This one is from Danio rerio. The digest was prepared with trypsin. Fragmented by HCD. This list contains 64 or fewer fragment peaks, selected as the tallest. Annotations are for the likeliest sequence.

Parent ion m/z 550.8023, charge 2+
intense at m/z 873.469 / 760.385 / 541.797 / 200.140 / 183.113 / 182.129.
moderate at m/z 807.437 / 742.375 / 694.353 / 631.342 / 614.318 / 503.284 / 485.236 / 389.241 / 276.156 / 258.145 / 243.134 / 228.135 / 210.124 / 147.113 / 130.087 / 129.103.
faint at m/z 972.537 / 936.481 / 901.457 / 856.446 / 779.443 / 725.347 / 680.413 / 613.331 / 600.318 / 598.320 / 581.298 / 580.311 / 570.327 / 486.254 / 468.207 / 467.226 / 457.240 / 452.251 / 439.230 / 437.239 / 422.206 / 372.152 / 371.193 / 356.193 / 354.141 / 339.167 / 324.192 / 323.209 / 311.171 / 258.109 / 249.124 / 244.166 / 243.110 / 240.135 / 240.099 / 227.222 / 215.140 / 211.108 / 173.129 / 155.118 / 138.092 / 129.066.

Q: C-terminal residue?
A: Lysine (K).

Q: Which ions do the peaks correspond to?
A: 147.113 = y1 | 276.156 = y2 | 389.241 = y3 | 503.284 = y4 | 631.342 = y5 | 760.385 = y6 | 873.469 = y7 | 437.239 = y7^2+ | 972.537 = y8 | 228.135 = b2 | 598.320 = b5 | 129.103 = y1-18 | 130.087 = y1-17 | 258.145 = y2-18 | 486.254 = y4-17 | 613.331 = y5-18 | 614.318 = y5-17 | 742.375 = y6-18 | 856.446 = y7-17 | 210.124 = b2-18 | 211.108 = b2-17 | 323.209 = b3-18 | 324.192 = b3-17 | 452.251 = b4-18 | 580.311 = b5-18 | 581.298 = b5-17 | 694.353 = b6-18 | 807.437 = b7-18 | 936.481 = b8-18 | 200.140 = a2 | 570.327 = a5 | 541.797 = precursor-18^2+ | 215.140 = LE-28 internal | 240.099 = EQ-18 internal | 243.110 = QN internal | 243.134 = LE internal | 258.109 = EQ internal | 354.141 = EQN-18 internal | 356.193 = QNI internal | 371.193 = LEQ internal | 372.152 = EQN internal | 485.236 = LEQN internal

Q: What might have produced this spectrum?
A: QVLEQNIEK
Estimated confidence: confident, 99%